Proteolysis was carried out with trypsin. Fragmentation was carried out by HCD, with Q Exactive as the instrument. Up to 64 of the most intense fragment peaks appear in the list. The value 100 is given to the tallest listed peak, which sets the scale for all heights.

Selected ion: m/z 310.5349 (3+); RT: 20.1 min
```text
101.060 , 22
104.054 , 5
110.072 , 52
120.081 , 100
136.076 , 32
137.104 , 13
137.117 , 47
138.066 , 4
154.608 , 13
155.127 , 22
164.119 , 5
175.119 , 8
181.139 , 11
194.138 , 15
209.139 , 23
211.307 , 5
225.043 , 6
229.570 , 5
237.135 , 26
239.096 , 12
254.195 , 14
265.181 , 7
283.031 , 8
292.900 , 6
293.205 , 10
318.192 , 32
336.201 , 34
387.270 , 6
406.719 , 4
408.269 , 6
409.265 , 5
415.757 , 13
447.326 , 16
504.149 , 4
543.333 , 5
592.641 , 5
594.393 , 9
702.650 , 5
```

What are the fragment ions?
110.072 imm H, 120.081 imm F, 137.117 y1-H2O, 155.127 y1, 194.138 internal GK[Label:13C(6)15N(2)], 209.139 a2, 237.135 b2, 254.195 y2, 293.205 internal GK[Label:13C(6)15N(2)]V, 318.192 b3-H2O, 336.201 b3, 447.326 y4, 594.393 y5

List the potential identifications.
HVVFGK[Label:13C(6)15N(2)]VK[Label:13C(6)15N(2)]
Probability: 0.99
Next best: n/a

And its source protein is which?
Peptidyl-prolyl cis-trans isomerase A (PPIA, P62937), residues 126 to 133.

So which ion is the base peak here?
The peak at m/z 120.081 is the ion imm F, which here means the immonium ion of phenylalanine.

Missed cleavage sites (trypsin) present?
Missed sites: 0.

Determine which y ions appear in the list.
y1, y2, y4 and y5.